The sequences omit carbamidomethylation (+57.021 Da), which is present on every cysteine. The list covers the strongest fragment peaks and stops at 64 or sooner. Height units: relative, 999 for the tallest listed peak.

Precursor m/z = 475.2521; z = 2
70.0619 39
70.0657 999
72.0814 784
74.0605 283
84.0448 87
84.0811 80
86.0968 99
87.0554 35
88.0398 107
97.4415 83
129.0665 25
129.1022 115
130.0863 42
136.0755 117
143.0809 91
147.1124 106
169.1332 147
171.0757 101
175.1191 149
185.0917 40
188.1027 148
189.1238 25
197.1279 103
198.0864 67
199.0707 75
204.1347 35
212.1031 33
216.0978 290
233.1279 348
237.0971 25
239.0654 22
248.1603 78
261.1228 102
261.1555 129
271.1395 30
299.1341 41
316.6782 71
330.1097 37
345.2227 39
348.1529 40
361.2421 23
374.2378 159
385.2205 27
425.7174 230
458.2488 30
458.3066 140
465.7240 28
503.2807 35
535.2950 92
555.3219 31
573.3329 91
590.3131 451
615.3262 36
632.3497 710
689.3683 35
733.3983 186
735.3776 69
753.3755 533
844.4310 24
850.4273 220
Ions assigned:
mz,ion
147.1124,y(1) +K
204.1347,y(2) +G
261.1555,y(3) +G
374.2378,y(4) +L
503.2807,y(5) +E
590.3131,y(6) +S
753.3755,y(7) +Y
850.4273,y(8) +P
425.7174,y(8)^2
197.1279,b(2) +VP
129.1022,y(1)-H2O
130.0863,y(1)-NH3
169.1332,a(2)
233.1279,int PY-CO
261.1228,int PY
348.1529,int PYS
70.0657,Imm-P
72.0814,Imm-V
84.0448,Imm-E-H2O
84.0811,Imm-K-NH3
86.0968,Imm-L/I
136.0755,Imm-Y
Candidates, best first:
* VPYSELGGK - high
Modifications: none
Error: -2.1 ppm
Backbone bonds with an ion: 8 of 8
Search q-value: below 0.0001
Source protein: Synaptotagmin-1 (Syt1, P46096)
Organism: Mus musculus
Residues the ladder does not order: none

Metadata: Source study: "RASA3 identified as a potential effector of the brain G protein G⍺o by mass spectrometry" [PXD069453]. The biological material was derived from Mus musculus. Experimental condition: material: whole brain lysate immunoprecipitate; treatment: anti-Gαo IP, GTPγS; dose: 100 µM nucleotide; extract: gel plug in-gel tryptic digest. Protease for the digest: trypsin. MS instrument: Q Exactive Plus.